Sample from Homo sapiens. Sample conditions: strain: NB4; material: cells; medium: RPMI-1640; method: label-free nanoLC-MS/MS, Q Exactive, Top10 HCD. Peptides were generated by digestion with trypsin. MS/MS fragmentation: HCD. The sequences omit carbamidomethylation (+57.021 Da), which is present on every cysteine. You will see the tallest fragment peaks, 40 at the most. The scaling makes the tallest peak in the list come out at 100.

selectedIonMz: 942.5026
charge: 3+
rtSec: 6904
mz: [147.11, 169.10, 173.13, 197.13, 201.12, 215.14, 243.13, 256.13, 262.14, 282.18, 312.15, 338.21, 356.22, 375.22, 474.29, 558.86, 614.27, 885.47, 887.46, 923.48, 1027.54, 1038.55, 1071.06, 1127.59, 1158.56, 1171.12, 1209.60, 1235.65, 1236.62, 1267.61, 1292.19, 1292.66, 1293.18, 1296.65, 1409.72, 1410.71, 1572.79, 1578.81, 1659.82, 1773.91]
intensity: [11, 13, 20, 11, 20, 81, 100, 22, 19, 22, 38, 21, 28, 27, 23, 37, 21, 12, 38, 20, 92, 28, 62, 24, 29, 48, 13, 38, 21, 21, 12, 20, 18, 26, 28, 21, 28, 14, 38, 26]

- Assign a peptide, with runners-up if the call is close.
  ELLESISPALLSYLQ[Deamidated]EHAQEVVLDK, 0.95

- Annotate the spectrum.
  y_1 147.11
int. PA 169.10
int. SI-CO 173.13
int. SI 201.12
a_2 215.14
b_2 243.13
int. SPA 256.13
y_2 262.14
int. PAL 282.18
b_3-H2O 338.21
b_3 356.22
y_3 375.22
y_4 474.29
y_18++ 1027.54
y_9 1038.55
y_19++ 1071.06
y_20++ 1127.59
y_21++ 1171.12
y_22++ 1235.65
y_23++ 1292.19
y_11 1296.65
y_12 1409.72
y_13 1572.79
y_14 1659.82

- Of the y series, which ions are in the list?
  y1, y2, y3, y4, y9, y11, y12, y13, y14, y18, y19, y20, y21, y22 and y23.

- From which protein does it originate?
  Pumilio homolog 3 (PUM3, Q15397), residues 481 to 505.

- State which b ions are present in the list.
  b2 and b3.

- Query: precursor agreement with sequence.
  Against the calculated m/z of 942.4988, the error is +4.0 ppm.